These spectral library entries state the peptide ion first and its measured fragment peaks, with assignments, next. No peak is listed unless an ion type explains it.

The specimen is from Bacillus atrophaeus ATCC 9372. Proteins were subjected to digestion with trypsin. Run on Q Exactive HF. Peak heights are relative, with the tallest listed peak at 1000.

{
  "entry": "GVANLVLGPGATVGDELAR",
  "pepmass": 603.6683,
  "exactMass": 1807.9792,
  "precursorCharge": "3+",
  "productMz": [129.10, 157.10, 175.12, 226.12, 228.13, 299.17, 359.24, 398.24, 455.26, 488.28, 543.28, 660.33, 759.40, 860.44, 988.50, 1142.57],
  "h": [552, 130, 227, 78, 128, 129, 138, 76, 91, 221, 166, 1000, 322, 320, 112, 83],
  "assignment": ["a2", "b2", "y1", "internal-PGA", "b3", "internal-ANL", "y3", "internal-VANL", "b5", "y4", "y11++", "y6", "y7", "y8", "y10", "y12"]
}
Confidence: 99%

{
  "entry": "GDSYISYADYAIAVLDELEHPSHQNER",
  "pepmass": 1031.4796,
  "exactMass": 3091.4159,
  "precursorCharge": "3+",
  "productMz": [223.11, 242.08, 251.10, 260.09, 346.18, 350.13, 364.19, 395.15, 405.14, 421.17, 423.15, 508.24, 518.22, 536.23, 546.26, 683.32, 770.36, 802.38, 851.91, 867.41, 887.43, 943.97, 979.49, 1004.46, 1061.02, 1118.54, 1133.50, 1154.06, 1235.59, 1246.58, 1270.09, 1270.60, 1279.09, 1335.63, 1375.63, 1490.66, 1603.75, 1702.81, 1773.85, 1886.92],
  "h": [199, 104, 165, 246, 61, 94, 70, 239, 400, 65, 247, 125, 73, 137, 84, 93, 67, 67, 89, 1000, 207, 163, 199, 408, 252, 265, 152, 533, 424, 124, 77, 136, 981, 264, 210, 221, 320, 155, 245, 58],
  "assignment": ["internal-SY-CO", "b3-H2O", "internal-SY", "b3", "internal-SYI-H2O", "internal-YAD", "internal-SYI", "a4", "b4-H2O", "internal-ADYA", "b4", "a5", "b5-H2O", "b5", "y4", "y5", "y6", "y13++", "y14++", "y7", "y15++", "y16++", "y17++", "y8", "y18++", "y19++", "y9", "y20++", "y21++", "y10", "y22-H2O++", "y22-NH3++", "y22++", "y23++", "y11", "y12", "y13", "y14", "y15", "y16"]
}
Confidence: 99%

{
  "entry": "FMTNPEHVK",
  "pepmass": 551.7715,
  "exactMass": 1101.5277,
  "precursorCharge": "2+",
  "productMz": [84.08, 104.05, 110.07, 120.08, 129.10, 130.09, 147.11, 188.10, 198.09, 205.10, 216.10, 227.10, 233.09, 237.13, 246.18, 251.12, 267.11, 279.12, 305.17, 362.15, 364.16, 380.16, 383.24, 403.71, 412.72, 463.23, 469.23, 512.28, 542.77, 591.33, 609.33, 706.35, 723.38, 807.40, 824.42, 955.46],
  "h": [122, 68, 102, 589, 205, 68, 161, 31, 35, 25, 122, 23, 40, 67, 75, 1000, 24, 276, 31, 46, 136, 63, 171, 41, 33, 137, 62, 28, 45, 25, 635, 36, 197, 45, 668, 105],
  "assignment": ["imm K-NH3", "imm M", "imm H", "imm F", "y1-H2O", "y1-NH3", "y1", "internal-TN-CO", "internal-TN-H2O", "internal-MT-CO", "internal-TN", "internal-PE", "internal-MT", "internal-HV", "y2", "a2", "internal-EH", "b2", "y5++", "b3-H2O", "internal-PEH", "b3", "y3", "y7-H2O++", "y7++", "internal-PEHV", "y8-H2O++", "y4", "prec-H2O++", "y5-H2O", "y5", "y6-NH3", "y6", "y7-NH3", "y7", "y8"]
}
Confidence: 99%

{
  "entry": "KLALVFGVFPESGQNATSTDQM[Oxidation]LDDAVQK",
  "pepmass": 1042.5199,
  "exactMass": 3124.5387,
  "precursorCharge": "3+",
  "productMz": [258.14, 275.17, 374.24, 402.16, 445.28, 499.22, 525.37, 560.31, 672.44, 675.33, 729.47, 788.42, 828.54, 829.95, 871.45, 917.44, 935.45, 975.60, 1046.48, 1063.50, 1149.51, 1178.53, 1201.70, 1215.59, 1279.58, 1288.73, 1366.61, 1367.64, 1403.66, 1467.67, 1538.69],
  "h": [235, 249, 188, 111, 260, 111, 315, 212, 191, 316, 118, 280, 651, 117, 123, 195, 204, 1000, 136, 227, 132, 284, 151, 110, 257, 130, 481, 242, 151, 378, 150],
  "assignment": ["y2-NH3", "y2", "y3", "internal-ESGQ", "y4", "internal-PESGQ", "b5", "y5", "b6", "y6", "b7", "y7", "b8", "b16++", "y8-CH4SO", "y8-H2O", "y8", "b9", "y9-NH3", "y9", "y21++", "y10", "b11", "y11-CH4SO", "y11", "b12", "y12", "b26-H2O++", "y13-CH4SO", "y13", "y14"]
}
Confidence: 99%

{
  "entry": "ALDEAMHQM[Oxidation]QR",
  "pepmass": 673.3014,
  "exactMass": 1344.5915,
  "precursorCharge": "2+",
  "productMz": [110.07, 157.13, 175.12, 185.13, 300.16, 316.11, 358.17, 423.69, 500.23, 549.24, 578.27, 581.23, 637.79, 641.30, 651.34, 715.33, 846.38, 853.41, 917.41, 1097.48, 1161.48],
  "h": [343, 765, 420, 463, 190, 246, 308, 164, 210, 267, 344, 260, 191, 1000, 334, 434, 341, 419, 208, 188, 209],
  "assignment": ["imm H", "a2", "y1", "b2", "b3", "internal-DEA", "y5++", "y6++", "b5", "y9-CH4SO++", "y4", "y9++", "y10++", "prec-CH4SO++", "y5-CH4SO", "y5", "y6", "y7-CH4SO", "y7", "y9-CH4SO", "y9"]
}
Confidence: 99%